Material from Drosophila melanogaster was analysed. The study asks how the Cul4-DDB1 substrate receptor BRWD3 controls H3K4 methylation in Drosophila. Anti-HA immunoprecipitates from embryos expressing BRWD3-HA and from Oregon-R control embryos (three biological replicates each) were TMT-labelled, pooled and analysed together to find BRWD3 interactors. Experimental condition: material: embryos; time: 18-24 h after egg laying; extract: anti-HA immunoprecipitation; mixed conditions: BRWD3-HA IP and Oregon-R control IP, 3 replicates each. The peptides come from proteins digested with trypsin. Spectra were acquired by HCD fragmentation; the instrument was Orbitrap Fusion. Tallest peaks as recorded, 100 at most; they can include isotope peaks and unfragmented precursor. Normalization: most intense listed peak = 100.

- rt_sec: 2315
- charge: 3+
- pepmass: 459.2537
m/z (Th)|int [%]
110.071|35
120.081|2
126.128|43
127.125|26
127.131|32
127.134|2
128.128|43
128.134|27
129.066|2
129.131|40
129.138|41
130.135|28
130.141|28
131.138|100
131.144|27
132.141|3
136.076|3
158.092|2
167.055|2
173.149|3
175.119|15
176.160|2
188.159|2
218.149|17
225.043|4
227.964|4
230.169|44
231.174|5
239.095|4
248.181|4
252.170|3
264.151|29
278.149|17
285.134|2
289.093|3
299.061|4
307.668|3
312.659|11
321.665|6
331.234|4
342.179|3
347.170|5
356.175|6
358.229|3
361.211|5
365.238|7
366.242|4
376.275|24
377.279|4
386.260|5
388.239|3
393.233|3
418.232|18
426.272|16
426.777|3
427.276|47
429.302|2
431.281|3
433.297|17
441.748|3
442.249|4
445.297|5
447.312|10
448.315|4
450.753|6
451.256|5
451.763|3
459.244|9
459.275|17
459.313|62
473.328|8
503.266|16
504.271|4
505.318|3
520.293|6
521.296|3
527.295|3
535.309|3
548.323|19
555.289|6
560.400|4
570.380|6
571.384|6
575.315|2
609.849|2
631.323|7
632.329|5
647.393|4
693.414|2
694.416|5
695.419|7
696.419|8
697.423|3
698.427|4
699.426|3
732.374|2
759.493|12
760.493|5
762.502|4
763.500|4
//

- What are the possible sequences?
  [TMT6plex]-MGHSSVDGK[TMT6plex]
How sure: very high, 99%

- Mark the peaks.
  * 110.071 = H immonium
* 126.128 = tag reporter
* 127.125 = tag reporter
* 127.131 = tag reporter
* 127.134 = tag reporter
* 128.128 = tag reporter
* 128.134 = tag reporter
* 129.131 = tag reporter
* 129.138 = tag reporter
* 130.135 = tag reporter
* 130.141 = tag reporter
* 131.138 = tag reporter
* 131.144 = tag reporter
* 132.141 = tag reporter 13C
* 230.169 = tag ion
* 231.174 = tag ion 13C
* 278.149 = b3^2+
* 312.659 = b4-H2O^2+
* 321.665 = b4^2+
* 356.175 = b5-H2O^2+
* 361.211 = b1
* 376.275 = y1
* 377.279 = y1 13C
* 418.232 = b2
* 433.297 = y2
* 527.295 = a3
* 548.323 = y3
* 555.289 = b3
* 647.393 = y4

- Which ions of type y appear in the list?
  y1, y2, y3 and y4.

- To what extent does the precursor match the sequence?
  Calculated m/z: 459.2517; error: +4.5 ppm.

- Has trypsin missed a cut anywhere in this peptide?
  It has none.